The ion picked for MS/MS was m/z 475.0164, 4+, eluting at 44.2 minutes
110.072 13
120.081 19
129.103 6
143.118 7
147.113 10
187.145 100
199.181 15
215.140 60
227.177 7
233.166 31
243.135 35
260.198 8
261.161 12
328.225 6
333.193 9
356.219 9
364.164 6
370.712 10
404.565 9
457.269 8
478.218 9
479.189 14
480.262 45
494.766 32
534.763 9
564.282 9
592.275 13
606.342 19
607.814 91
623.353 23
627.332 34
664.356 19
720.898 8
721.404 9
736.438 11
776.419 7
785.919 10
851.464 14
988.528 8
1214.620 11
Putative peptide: TLLELLPEHDLPEHLK [high]
Formula: C87H141N21O26
Calculated monoisotopic mass: 1896.0357 Da
From protein: Lactosylceramide alpha-2,3-sialyltransferase (ST3GAL5, Q9UNP4)
Position in protein: 173-188
Neutral mass: 1896.036 Da
Order not shown by the fragments: T1-L2, P7-E8, P12-H14
Ions assigned:
110.072  imm(H)
129.103  y1-18
147.113  y1
187.145  a2
199.181  internal LL-28
215.140  b2
227.177  internal LL
243.135  internal LE
260.198  y2
328.225  b3
356.219  internal LLE
364.164  internal PEH
457.269  b4
479.189  internal PEHD
494.766  y8(2+)
592.275  internal PEHDL
607.814  y10(2+)
623.353  y5
664.356  y11(2+)
720.898  y12(2+)
721.404  y12(2+) isotope
736.438  y6
776.419  y13-18(2+)
851.464  y7
988.528  y8
1214.620  y10

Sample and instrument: Sample species: Homo sapiens. Fragmentation = HCD.